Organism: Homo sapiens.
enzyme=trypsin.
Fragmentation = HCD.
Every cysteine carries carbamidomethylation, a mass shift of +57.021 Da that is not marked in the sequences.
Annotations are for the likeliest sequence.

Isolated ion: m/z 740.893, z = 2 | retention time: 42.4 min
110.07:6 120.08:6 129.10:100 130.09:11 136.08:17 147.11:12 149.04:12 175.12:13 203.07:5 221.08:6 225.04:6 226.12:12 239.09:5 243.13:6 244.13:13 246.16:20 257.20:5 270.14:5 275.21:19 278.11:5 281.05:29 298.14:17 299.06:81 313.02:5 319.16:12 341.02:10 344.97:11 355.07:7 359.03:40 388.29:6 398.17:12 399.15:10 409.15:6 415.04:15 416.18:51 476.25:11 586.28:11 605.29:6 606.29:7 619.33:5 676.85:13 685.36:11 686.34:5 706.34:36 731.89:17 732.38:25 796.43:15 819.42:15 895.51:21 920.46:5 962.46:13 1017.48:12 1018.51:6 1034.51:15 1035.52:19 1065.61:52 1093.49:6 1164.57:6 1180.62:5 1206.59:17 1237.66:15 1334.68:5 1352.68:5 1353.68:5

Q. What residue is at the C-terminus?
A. K, lysine.

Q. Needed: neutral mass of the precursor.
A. 1479.771 Da. Working: subtract the proton mass 1.00728 from the m/z, then multiply by 2.

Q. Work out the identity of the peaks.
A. 147.11 (y1), 275.21 (y2), 388.29 (y3), 796.43 (y6), 895.51 (y7), 1065.61 (y9), 1237.66 (y11), 619.33 (y11++), 1352.68 (y12), 676.85 (y12++), 244.13 (b2), 416.18 (b4), 586.28 (b6), 685.36 (b7), 962.46 (b9), 1093.49 (b10), 1206.59 (b11), 1334.68 (b12), 129.10 (y1-H2O), 130.09 (y1-NH3), 257.20 (y2-H2O), 226.12 (b2-H2O), 398.17 (b4-H2O), 399.15 (b4-NH3), 731.89 (p-H2O++), 732.38 (p-NH3++), 278.11 (YN internal), 409.15 (YNM internal), 136.08 (immonium Y), 1353.68 (y12 iso1)

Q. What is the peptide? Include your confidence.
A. {"KDGN[+0.9840]GIVYNMLKK": "99%"}

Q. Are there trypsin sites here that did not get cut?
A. Missed sites: 2, after K1 and K12.

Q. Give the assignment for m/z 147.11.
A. m/z 147.11: y1, the last residue (K), charge 1+.

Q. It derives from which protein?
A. Alpha-N-acetylgalactosaminide alpha-2,6-sialyltransferase 3 (ST6GALNAC3, Q8NDV1), residues 163 to 175.